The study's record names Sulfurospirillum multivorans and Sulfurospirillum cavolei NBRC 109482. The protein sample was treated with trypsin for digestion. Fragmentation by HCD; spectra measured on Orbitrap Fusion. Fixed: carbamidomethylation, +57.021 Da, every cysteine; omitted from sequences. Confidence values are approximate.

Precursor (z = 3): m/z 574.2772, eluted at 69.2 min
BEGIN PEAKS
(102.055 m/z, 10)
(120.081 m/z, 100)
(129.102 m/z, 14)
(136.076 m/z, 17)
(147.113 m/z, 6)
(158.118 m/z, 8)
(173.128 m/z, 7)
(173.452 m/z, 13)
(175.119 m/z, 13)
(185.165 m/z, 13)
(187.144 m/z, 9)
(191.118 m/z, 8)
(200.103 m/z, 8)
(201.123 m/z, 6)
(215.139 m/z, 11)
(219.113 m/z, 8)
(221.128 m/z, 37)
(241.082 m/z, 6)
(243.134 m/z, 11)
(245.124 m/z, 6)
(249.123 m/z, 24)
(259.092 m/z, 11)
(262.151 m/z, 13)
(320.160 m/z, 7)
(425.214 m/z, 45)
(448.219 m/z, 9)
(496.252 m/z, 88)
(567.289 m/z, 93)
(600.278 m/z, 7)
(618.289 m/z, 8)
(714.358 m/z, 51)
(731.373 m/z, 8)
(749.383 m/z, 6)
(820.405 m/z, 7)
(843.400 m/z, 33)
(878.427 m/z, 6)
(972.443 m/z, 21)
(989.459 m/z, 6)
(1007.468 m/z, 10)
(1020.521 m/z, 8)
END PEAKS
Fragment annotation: {"imm. E": 102.055, "imm. F": 120.081, "imm. Y": 136.076, "y1": 175.119, "TL-28 internal": 187.144, "FA-28 internal": 191.118, "AQ internal": 200.103, "TL internal": 215.139, "FA internal": 219.113, "a2": 221.128, "EE-18 internal": 241.082, "LE internal": 243.134, "y2-17": 245.124, "b2": 249.123, "EE internal": 259.092, "y2": 262.151, "b3": 320.160, "y3": 425.214, "b4": 448.219, "y4": 496.252, "y5": 567.289, "b6-18": 618.289, "y6": 714.358, "b7-18": 731.373, "b7": 749.383, "y7": 843.400, "b8": 878.427, "y8": 972.443, "b9-18": 989.459, "b9": 1007.468}
Top candidate: TFAQSTLEEFAAYSR
Assignment confidence: confident
Modified residues: none; Calculated monoisotopic mass: 1719.8104 Da; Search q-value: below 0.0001